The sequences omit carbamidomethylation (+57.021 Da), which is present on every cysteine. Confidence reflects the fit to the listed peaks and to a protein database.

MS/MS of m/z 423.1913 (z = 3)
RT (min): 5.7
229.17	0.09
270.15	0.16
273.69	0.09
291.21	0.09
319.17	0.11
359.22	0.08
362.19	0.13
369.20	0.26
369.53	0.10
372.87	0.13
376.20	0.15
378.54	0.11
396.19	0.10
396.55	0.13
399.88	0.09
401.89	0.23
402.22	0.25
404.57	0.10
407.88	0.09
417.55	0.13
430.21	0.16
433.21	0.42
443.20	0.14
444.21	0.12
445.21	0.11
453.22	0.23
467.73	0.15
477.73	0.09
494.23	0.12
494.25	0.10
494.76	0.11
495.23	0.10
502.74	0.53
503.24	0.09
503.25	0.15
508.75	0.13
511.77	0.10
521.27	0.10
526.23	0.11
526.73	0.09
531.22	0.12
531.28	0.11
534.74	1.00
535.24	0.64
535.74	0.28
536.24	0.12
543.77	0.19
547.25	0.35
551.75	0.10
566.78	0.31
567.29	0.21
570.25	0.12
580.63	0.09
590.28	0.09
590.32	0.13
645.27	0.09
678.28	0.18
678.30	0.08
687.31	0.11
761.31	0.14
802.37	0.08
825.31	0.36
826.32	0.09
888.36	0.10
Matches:
1) AKDKM[Oxidation]MNGGHY (confidence 90%)
2) AKDKMM[Oxidation]NGGHY (confidence 5%)
PTMs: oxidation on M5 | Chemical formula: C52H82N16O17S2 | Theoretical neutral mass: 1266.5485 Da | Precursor mass error: +2.8 ppm | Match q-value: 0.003 | Protein: Parkinson disease protein 7 (PARK7, Q99497)
Peak annotations for the leading candidate:
229.17	0.09 unknown
270.15	0.16 unknown
273.69	0.09 unknown
291.21	0.09 unknown
319.17	0.11 y2
359.22	0.08 unknown
362.19	0.13 unknown
369.20	0.26 unknown
369.53	0.10 unknown
372.87	0.13 unknown
376.20	0.15 y3
378.54	0.11 unknown
396.19	0.10 unknown
396.55	0.13 unknown
399.88	0.09 unknown
401.89	0.23 unknown
402.22	0.25 unknown
404.57	0.10 unknown
407.88	0.09 unknown
417.55	0.13 unknown
430.21	0.16 unknown
433.21	0.42 y4
443.20	0.14 b4
444.21	0.12 unknown
445.21	0.11 unknown
453.22	0.23 unknown
467.73	0.15 unknown
477.73	0.09 unknown
494.23	0.12 unknown
494.25	0.10 unknown
494.76	0.11 unknown
495.23	0.10 unknown
502.74	0.53 unknown
503.24	0.09 unknown
503.25	0.15 unknown
508.75	0.13 unknown
511.77	0.10 unknown
521.27	0.10 unknown
526.23	0.11 unknown
526.73	0.09 unknown
531.22	0.12 unknown
531.28	0.11 unknown
534.74	1.00 y9++
535.24	0.64 unknown
535.74	0.28 unknown
536.24	0.12 unknown
543.77	0.19 b10++
547.25	0.35 y5
551.75	0.10 unknown
566.78	0.31 unknown
567.29	0.21 unknown
570.25	0.12 unknown
580.63	0.09 unknown
590.28	0.09 unknown
590.32	0.13 b5
645.27	0.09 unknown
678.28	0.18 y6
678.30	0.08 unknown
687.31	0.11 unknown
761.31	0.14 unknown
802.37	0.08 unknown
825.31	0.36 y7
826.32	0.09 y7 M+1
888.36	0.10 unknown

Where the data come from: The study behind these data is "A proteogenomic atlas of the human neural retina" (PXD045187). Sample organism: Homo sapiens. Sample details: material: neural retina; clinical group: healthy (no visual impairment). The protease used was chymotrypsin. Acquisition instrument: timsTOF Pro 2. The fragment scans are low resolution (about ±0.5 m/z).